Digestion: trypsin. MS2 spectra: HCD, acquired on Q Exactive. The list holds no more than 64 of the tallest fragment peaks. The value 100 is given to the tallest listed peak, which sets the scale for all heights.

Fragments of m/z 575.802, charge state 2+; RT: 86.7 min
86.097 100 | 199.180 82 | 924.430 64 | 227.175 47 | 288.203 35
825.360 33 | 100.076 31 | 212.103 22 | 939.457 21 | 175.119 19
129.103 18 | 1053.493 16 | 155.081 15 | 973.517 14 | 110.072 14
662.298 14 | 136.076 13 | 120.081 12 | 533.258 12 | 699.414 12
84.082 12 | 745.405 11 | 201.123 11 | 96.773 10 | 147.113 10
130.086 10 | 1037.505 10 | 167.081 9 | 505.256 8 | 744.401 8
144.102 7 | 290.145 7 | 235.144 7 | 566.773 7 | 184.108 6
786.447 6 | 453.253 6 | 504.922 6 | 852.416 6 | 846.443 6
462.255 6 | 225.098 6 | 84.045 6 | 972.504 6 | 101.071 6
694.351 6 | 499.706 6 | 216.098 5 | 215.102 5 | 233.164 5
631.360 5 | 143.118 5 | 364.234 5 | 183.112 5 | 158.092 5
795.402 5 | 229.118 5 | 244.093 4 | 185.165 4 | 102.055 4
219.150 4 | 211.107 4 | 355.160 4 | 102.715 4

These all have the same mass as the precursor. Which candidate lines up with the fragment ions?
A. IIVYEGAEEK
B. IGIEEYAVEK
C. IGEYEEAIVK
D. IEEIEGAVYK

Choice A, IIVYEGAEEK.

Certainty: very high
Peak labels: 84.045 -> imm. E-18, 84.082 -> imm. K-17, 86.097 -> imm. L/I, 102.055 -> imm. E, 129.103 -> y1-18, 130.086 -> y1-17, 136.076 -> imm. Y, 147.113 -> y1, 199.180 -> a2, 227.175 -> b2, 533.258 -> y5, 662.298 -> y6, 825.360 -> y7, 924.430 -> y8, 1037.505 -> y9